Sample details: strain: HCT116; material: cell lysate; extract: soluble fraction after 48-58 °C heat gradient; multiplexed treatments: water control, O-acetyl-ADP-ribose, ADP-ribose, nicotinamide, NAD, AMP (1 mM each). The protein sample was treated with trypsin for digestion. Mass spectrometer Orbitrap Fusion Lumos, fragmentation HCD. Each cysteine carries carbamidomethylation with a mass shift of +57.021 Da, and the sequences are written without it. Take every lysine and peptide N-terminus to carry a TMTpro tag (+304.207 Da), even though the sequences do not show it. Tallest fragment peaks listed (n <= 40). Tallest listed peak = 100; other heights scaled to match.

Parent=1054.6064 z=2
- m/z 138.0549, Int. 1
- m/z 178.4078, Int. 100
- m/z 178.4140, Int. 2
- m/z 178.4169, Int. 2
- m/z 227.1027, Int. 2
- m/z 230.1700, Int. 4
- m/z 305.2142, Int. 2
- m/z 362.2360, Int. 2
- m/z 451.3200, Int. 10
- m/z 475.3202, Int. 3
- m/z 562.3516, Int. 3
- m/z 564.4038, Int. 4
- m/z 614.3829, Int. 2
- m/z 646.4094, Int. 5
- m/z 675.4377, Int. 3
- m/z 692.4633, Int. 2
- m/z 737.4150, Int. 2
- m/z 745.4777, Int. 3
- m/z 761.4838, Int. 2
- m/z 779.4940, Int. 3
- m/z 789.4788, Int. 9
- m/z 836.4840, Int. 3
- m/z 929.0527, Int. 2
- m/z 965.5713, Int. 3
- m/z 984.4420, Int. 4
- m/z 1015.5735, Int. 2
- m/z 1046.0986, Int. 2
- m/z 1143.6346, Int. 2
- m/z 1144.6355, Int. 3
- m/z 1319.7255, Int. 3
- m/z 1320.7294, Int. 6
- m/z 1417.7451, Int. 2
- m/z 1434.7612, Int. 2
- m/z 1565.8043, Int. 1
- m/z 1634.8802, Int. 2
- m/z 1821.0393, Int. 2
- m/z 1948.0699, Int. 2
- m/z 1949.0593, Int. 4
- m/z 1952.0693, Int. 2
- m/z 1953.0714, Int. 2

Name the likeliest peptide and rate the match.
GISLNPEQWSQLK
Assignment confidence: 99%
Not ruled out: none

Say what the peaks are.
{"cleaved tag": 305.2142, "b1": 362.2360, "y1": 451.3200, "b2": 475.3202, "b3": 562.3516, "y2": 564.4038, "b4": 675.4377, "y3": 692.4633, "y4-H2O": 761.4838, "y4": 779.4940, "b5": 789.4788, "y5": 965.5713, "b7": 1015.5735, "parent-NH3++": 1046.0986, "b8": 1143.6346, "b8 13C": 1144.6355, "y8": 1319.7255}